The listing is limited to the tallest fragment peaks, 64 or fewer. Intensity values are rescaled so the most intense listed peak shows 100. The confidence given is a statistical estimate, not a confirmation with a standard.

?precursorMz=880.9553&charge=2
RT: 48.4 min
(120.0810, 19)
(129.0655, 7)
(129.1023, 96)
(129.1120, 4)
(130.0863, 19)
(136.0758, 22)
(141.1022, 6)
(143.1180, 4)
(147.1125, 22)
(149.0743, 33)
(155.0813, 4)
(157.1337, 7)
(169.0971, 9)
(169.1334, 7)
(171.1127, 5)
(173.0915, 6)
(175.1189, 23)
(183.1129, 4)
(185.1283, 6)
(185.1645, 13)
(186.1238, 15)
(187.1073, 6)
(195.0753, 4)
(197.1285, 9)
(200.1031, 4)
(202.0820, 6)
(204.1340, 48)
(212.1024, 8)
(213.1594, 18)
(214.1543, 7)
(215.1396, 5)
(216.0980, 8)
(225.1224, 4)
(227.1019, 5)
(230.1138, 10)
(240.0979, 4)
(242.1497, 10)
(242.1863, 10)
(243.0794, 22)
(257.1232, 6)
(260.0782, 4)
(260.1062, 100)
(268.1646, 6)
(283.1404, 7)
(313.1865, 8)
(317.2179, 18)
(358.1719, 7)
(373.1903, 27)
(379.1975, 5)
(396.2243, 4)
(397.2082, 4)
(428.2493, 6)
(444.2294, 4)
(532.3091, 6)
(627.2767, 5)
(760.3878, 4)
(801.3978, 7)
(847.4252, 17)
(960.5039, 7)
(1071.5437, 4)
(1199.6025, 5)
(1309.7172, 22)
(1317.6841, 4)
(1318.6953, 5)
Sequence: MQLATQQLSNNSQIGK
Estimated probability: 99%
Monoisotopic mass: 1759.8887 Da | Mass error: +4.2 ppm | Backbone bonds with an ion: 10 of 15 | Source protein: Large ribosomal subunit protein uL29 (rpmC, A0A6A7RWM8) | Residues: 30-45
Interpreted peaks:
(120.0810, 19) "?"
(129.0655, 7) "?"
(129.1023, 96) "y1-H2O"
(129.1120, 4) "?"
(130.0863, 19) "y1-NH3"
(136.0758, 22) "?"
(141.1022, 6) "?"
(143.1180, 4) "int IG-CO"
(147.1125, 22) "y1"
(149.0743, 33) "?"
(155.0813, 4) "int AT-H2O"
(157.1337, 7) "int LA-CO"
(169.0971, 9) "?"
(169.1334, 7) "?"
(171.1127, 5) "int IG"
(173.0915, 6) "int AT"
(175.1189, 23) "?"
(183.1129, 4) "?"
(185.1283, 6) "int LA"
(185.1645, 13) "?"
(186.1238, 15) "y2-H2O"
(187.1073, 6) "y2-NH3"
(195.0753, 4) "?"
(197.1285, 9) "?"
(200.1031, 4) "?"
(202.0820, 6) "int SN"
(204.1340, 48) "y2"
(212.1024, 8) "int TQ-H2O"
(213.1594, 18) "?"
(214.1543, 7) "int QL-CO"
(215.1396, 5) "?"
(216.0980, 8) "int SQ"
(225.1224, 4) "?"
(227.1019, 5) "?"
(230.1138, 10) "int TQ"
(240.0979, 4) "?"
(242.1497, 10) "int QL"
(242.1863, 10) "?"
(243.0794, 22) "b2-NH3"
(257.1232, 6) "int QQ"
(260.0782, 4) "?"
(260.1062, 100) "b2"
(268.1646, 6) "?"
(283.1404, 7) "?"
(313.1865, 8) "int QLA"
(317.2179, 18) "y3"
(358.1719, 7) "int TQQ"
(373.1903, 27) "b3"
(379.1975, 5) "?"
(396.2243, 4) "?"
(397.2082, 4) "?"
(428.2493, 6) "y4-NH3"
(444.2294, 4) "b4"
(532.3091, 6) "y5"
(627.2767, 5) "?"
(760.3878, 4) "y7"
(801.3978, 7) "b7"
(847.4252, 17) "y8"
(960.5039, 7) "y9"
(1071.5437, 4) "y10-NH3"
(1199.6025, 5) "y11-NH3"
(1309.7172, 22) "?"
(1317.6841, 4) "y12"
(1318.6953, 5) "y12 iso1"

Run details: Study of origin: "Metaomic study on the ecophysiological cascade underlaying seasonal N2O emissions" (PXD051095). Recorded for this sample: organism: wastewater treatment plant microbial community; extract: total protein, tryptic peptides. Digestion of the proteins employed trypsin. Instrument: Q Exactive Plus, HCD.